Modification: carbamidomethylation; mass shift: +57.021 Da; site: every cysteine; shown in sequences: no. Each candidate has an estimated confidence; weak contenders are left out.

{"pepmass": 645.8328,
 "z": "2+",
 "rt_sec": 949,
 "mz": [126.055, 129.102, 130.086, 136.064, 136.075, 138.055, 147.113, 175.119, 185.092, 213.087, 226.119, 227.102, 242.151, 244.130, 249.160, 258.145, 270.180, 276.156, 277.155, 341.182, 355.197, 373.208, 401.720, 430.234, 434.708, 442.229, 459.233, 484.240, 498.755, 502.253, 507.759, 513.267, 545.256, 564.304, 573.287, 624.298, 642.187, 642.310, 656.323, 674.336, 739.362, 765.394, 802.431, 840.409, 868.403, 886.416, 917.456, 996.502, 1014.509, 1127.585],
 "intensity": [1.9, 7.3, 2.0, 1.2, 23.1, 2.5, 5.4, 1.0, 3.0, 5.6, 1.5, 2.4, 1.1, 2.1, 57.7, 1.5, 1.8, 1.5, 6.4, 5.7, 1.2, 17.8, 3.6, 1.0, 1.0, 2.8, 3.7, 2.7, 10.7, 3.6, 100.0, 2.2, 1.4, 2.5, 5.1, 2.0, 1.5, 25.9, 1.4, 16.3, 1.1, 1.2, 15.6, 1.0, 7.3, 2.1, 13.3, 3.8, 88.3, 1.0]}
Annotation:
147.11	y1 +K
276.16	y2 +E
373.21	y3 +P
502.25	y4 +E
573.29	y5 +A
674.34	y6 +T
802.43	y7 +K
401.72	y7^2
917.46	y8 +D
459.23	y8^2
1014.51	y9 +P
507.76	y9^2
1127.59	y10 +I
564.30	y10^2
277.16	b2 +YI
129.10	y1-H2O
130.09	y1-NH3
258.15	y2-H2O
355.20	y3-H2O
484.24	y4-H2O
656.32	y6-H2O
996.50	y9-H2O
498.76	y9-H2O^2
249.16	a2
185.09	internal-PD-CO
213.09	internal-PD
227.10	internal-EP
244.13	internal-DK
341.18	internal-PDK
442.23	internal-PDKT
513.27	internal-PDKTA
642.31	internal-PDKTAE
136.08	Imm-Y
Ranked matches:
1. YIPDKTAEPEK | confident, 99%
Modified residues: none; Calculated mass: 1289.6503 Da; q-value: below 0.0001; Protein: 2-oxoglutarate dehydrogenase, mitochondrial (TGME49_244200, S8F732); Position in protein: 956-966; Taxon: Toxoplasma gondii; Neutral mass: 1289.651 Da

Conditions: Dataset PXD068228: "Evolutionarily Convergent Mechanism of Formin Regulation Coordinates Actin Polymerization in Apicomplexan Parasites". Species: Toxoplasma gondii ME49. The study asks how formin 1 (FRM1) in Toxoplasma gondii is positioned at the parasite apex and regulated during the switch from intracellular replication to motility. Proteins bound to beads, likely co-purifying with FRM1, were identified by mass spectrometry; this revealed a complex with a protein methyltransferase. The sample: strain: ME49; extract: in-gel tryptic digest. Proteolysis was carried out with trypsin. Run on Orbitrap Eclipse.